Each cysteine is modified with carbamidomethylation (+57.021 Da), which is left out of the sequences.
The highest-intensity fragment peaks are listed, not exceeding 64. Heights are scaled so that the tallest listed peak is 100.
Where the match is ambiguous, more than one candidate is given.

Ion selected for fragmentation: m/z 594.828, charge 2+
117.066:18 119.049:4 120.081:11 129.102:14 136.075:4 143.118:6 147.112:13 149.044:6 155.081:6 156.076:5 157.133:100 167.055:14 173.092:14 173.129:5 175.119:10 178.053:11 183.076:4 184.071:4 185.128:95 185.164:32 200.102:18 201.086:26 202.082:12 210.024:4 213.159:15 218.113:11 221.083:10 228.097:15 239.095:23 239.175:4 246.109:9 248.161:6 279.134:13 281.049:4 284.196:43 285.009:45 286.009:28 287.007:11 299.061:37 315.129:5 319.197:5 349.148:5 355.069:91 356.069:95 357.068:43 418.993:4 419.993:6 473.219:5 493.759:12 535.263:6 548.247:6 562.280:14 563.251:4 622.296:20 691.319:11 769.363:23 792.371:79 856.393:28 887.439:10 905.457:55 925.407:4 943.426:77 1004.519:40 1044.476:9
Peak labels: a2+ 157.133 | b2+ 185.128 | y7+ 792.371 | y8+ 905.457 | b3+ 284.196 | y9+ 1004.519 | y1-H2O+ 129.102 | y5+ 562.280 | y1+ 147.112 | y9-H2O++ 493.759 | y6+ 691.319 | y8-H2O+ 887.439 | y2+ 248.161 | internal NEA 315.129 | y3+ 319.197
Ranking:
- AIVLTENEATK, 99%
Chemical formula: C51H89N13O19
Theoretical neutral mass: 1187.6398 Da
Intensity explained: 37%
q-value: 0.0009
Taxon: Dictyostelium discoideum

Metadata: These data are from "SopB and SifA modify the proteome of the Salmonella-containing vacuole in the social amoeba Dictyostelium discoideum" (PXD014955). The study covers Dictyostelium discoideum and Salmonella enterica subsp. enterica serovar Typhimurium str. 14028S. Conditions of this sample: fraction: gel slice 2. Proteins were subjected to digestion with trypsin. Which instrument and fragmentation? Q Exactive and HCD.